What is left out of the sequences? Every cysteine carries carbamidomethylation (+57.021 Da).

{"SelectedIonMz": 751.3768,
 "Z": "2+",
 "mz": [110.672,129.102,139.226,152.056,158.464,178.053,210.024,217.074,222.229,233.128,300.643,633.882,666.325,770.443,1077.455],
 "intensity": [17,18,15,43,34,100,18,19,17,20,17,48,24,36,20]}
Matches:
#1 FLVVDDFSTM[Oxidation]RR, 60%
#2 other, 40%
Measured neutral mass: 1500.739 Da
Peak assignments: {"666.325": "y(5)"}

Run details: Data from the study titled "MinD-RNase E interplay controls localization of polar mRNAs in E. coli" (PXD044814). Sample origin: Escherichia coli. The study asks which proteins localize E. coli mRNAs to the cell poles. Polar transcripts tagged with MS2 binding sites, or an untagged binding-site control, were expressed in a minicell-producing strain. Proteins bound to MS2-GFP were pulled down from purified minicells with anti-GFP and identified by LC-MS/MS. Sample conditions: strain: chi1488 (minicell-producing); material: minicells (cell poles); extract: anti-GFP pull-down of MS2-GFP-bound RNA, on-bead tryptic digest. The peptides come from proteins digested with trypsin. The experiment used Q Exactive Plus as its mass spectrometer. Fragments with a clear isotope pattern were recalculated as singly charged ions.